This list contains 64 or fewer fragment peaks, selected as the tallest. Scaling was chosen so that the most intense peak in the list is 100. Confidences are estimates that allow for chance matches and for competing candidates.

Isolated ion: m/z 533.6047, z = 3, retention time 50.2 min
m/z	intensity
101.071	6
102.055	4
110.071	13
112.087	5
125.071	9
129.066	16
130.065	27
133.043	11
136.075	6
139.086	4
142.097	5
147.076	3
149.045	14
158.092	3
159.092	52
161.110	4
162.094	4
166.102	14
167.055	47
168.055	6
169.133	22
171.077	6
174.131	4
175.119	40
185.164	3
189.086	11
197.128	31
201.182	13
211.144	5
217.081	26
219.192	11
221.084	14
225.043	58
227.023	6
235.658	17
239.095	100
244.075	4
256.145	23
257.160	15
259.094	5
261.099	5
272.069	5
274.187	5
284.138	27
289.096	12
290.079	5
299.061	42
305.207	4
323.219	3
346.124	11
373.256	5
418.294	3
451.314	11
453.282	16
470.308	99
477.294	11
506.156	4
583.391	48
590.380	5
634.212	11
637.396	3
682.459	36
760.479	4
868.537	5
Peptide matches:
1. TDEC[Carbamidomethyl]QPWVLPVVR 0.99
Calculated mass: 1597.7923 Da
Mass error: +0.0 ppm
Explained intensity: 41%
Backbone bonds with an ion: 11 of 12
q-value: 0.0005
Protein match: aspartate transaminase (GOT1, A0A7R5UCR4)
Protein positions: 12-24
Protein's organism: Ctenopharyngodon idella
Measured neutral mass: 1597.792 Da
Fragment matches:
101.071	6	immonium Q
102.055	4	immonium E
110.071	13	unknown
112.087	5	immonium R-17
125.071	9	unknown
129.066	16	unknown
130.065	27	unknown
133.043	11	immonium C(cam)
136.075	6	unknown
139.086	4	unknown
142.097	5	unknown
147.076	3	unknown
149.045	14	unknown
158.092	3	y1-17
159.092	52	immonium W
161.110	4	unknown
162.094	4	unknown
166.102	14	unknown
167.055	47	unknown
168.055	6	unknown
169.133	22	unknown
171.077	6	unknown
174.131	4	unknown
175.119	40	y1
185.164	3	unknown
189.086	11	a2
197.128	31	unknown
201.182	13	unknown
211.144	5	unknown
217.081	26	b2
219.192	11	unknown
221.084	14	unknown
225.043	58	unknown
227.023	6	unknown
235.658	17	y4^2
239.095	100	unknown
244.075	4	unknown
256.145	23	unknown
257.160	15	y2-17
259.094	5	unknown
261.099	5	unknown
272.069	5	unknown
274.187	5	y2
284.138	27	unknown
289.096	12	unknown
290.079	5	unknown
299.061	42	unknown
305.207	4	unknown
323.219	3	unknown
346.124	11	b3
373.256	5	y3
418.294	3	unknown
451.314	11	unknown
453.282	16	y4-17
470.308	99	y4
477.294	11	unknown
506.156	4	b4
583.391	48	y5
590.380	5	unknown
634.212	11	b5
637.396	3	unknown
682.459	36	y6
760.479	4	unknown
868.537	5	y7

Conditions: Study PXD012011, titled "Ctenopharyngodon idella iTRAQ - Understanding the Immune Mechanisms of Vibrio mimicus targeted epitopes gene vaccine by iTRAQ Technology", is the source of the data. Organism: Ctenopharyngodon idella. Proteolysis: trypsin. The measurements were made on Q Exactive.